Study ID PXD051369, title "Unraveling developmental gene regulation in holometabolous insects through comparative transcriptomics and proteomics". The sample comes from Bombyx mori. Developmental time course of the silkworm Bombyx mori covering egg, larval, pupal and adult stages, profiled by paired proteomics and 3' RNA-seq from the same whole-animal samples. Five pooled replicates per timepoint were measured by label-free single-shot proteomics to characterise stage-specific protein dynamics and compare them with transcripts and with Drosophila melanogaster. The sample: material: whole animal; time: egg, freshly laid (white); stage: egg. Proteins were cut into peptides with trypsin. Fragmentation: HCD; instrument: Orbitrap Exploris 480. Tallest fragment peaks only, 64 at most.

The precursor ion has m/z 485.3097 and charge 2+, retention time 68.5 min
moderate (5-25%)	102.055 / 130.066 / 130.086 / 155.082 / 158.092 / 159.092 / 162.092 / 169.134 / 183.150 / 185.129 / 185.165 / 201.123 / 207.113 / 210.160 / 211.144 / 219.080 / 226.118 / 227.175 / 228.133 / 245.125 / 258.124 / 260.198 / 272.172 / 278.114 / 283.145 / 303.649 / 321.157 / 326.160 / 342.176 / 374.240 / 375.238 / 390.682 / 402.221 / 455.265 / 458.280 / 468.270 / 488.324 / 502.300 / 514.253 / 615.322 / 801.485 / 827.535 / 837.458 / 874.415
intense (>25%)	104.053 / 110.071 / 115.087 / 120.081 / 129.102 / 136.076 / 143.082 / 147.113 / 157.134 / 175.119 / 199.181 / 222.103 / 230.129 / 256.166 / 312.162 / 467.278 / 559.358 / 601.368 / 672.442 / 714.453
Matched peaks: 115.087 a2; 129.102 y1-H2O; 130.086 y1-NH3; 143.082 b2; 147.113 y1; 256.166 b3; 260.198 y2; 342.176 internal-VQN; 374.240 y3; 455.265 internal-IVQN; 502.300 y4; 601.368 y5; 714.453 y6; 827.535 y7
Best match: AALIVQNLK
Estimated confidence: confident, 99%
Also possible: none found
PTMs: none
Error: +3.1 ppm
Bond coverage: 7 of 8
From protein: Ubiquinol-cytochrome c reductase core protein II (100127121, Q2F640)
Residues: 222-230
Protein's organism: Bombyx mori
Measured neutral mass: 968.605 Da
Order not fixed by the main ion series: none